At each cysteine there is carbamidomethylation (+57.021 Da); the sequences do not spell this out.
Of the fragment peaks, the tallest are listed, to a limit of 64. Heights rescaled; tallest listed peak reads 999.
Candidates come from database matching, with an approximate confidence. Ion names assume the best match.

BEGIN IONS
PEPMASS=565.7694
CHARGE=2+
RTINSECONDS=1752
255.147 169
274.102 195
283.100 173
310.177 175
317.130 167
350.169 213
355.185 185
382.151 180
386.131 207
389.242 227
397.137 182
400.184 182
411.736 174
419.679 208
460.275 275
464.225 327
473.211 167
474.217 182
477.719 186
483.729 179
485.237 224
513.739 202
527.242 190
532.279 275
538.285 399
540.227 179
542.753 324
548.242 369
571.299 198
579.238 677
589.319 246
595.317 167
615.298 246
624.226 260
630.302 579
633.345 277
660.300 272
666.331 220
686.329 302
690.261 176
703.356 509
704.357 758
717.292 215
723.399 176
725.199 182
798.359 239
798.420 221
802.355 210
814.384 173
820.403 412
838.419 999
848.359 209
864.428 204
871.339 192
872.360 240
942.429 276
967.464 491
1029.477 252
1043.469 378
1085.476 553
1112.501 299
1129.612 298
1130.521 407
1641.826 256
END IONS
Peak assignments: y3+ at 389.242 | y4+ at 460.275 | y5-H2O+ at 571.299 | y5+ at 589.319 | y6-NH3+ at 686.329 | y6+ at 703.356 | y7-NH3+ at 814.384 | b8+ at 871.339
Likeliest peptide: [Gln->pyro-Glu]-QTSQNEAELK (0.90)
Mods: cyclisation to pyroglutamate on the N-terminus
Calculated monoisotopic mass: 1129.5251 Da
Precursor error: -0.8 ppm
Explained intensity: 12%
Taxon: Escherichia coli
Residues whose order the peaks leave open: Q1-Q4, L9-K10

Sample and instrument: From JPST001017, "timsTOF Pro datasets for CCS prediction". The biological material was derived from Escherichia coli. The sample: run type: fraction series; extract: tryptic digest, SCX StageTip fractionation; fraction: SCX fraction 1. Digestion of the proteins employed trypsin. Analysis was carried out on timsTOF Pro.